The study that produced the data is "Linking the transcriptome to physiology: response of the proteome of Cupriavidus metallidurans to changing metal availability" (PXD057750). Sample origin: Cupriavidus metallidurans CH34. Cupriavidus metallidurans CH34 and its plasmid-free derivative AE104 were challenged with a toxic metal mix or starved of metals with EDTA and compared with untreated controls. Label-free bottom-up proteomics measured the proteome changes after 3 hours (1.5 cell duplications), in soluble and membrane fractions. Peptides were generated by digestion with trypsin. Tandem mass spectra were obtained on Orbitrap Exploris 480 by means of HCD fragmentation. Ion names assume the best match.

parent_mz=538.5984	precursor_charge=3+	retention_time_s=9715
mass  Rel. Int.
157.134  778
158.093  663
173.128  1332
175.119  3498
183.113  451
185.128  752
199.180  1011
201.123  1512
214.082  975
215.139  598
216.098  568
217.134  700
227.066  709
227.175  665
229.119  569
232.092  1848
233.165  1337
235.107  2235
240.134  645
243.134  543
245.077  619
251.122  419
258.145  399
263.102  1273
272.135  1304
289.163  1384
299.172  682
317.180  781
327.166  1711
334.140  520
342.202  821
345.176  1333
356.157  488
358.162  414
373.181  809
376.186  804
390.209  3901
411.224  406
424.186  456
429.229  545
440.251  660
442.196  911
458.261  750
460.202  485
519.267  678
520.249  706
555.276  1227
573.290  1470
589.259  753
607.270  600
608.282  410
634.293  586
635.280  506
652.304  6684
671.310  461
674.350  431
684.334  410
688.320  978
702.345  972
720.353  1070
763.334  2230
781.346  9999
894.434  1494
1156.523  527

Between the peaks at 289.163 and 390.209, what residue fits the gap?
The gap amounts to 101.046; the matching residue is threonine (T) at residue mass 101.048.

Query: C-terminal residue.
Arginine, i.e. R.

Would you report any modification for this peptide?
The answer is no.

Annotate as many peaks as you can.
y1 +R at 175.119, y2 +N at 289.163, y3 +T at 390.209, y5 +DF at 652.304, y6 +E at 781.346, y7 +I at 894.434, y9 +DF at 1156.523, b3 +SGS at 232.092, b4 +L at 345.176, b5 +L at 458.261, b6 +D at 573.290, b7 +F at 720.353, y1-NH3 at 158.093, y2-NH3 at 272.135, y3-NH3 at 373.181, y4-H2O at 519.267, y4-NH3 at 520.249, y5-H2O at 634.293, y5-NH3 at 635.280, y6-H2O at 763.334, b3-H2O at 214.082, b4-H2O at 327.166, b5-H2O at 440.251, b6-H2O at 555.276, b7-H2O at 702.345, a4 at 317.180, int. SL-CO at 173.128, int. SL-H2O at 183.113, int. LL-CO at 199.180, int. SL at 201.123, int. IE-CO at 215.139, int. TN at 216.098, int. ED-H2O at 227.066, int. LL at 227.175, int. LD at 229.119, int. DF-CO at 235.107, int. GSL-H2O at 240.134, int. IE at 243.134, int. ED at 245.077, int. GSL at 258.145, int. DF at 263.102, int. LLD at 342.202, int. IED at 358.162, int. LDF at 376.186

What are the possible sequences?
SGSLLDFIEDFTNR
Match confidence: 0.99

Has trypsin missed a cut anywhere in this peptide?
There are none.

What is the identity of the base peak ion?
Assignment for m/z 781.346: y6, i.e. the last 6 residues (EDFTNR), charge 1+.

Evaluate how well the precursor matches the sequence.
Expected m/z 538.5984; deviation 0.0 ppm.

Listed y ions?
y1, y2, y3, y5, y6, y7 and y9.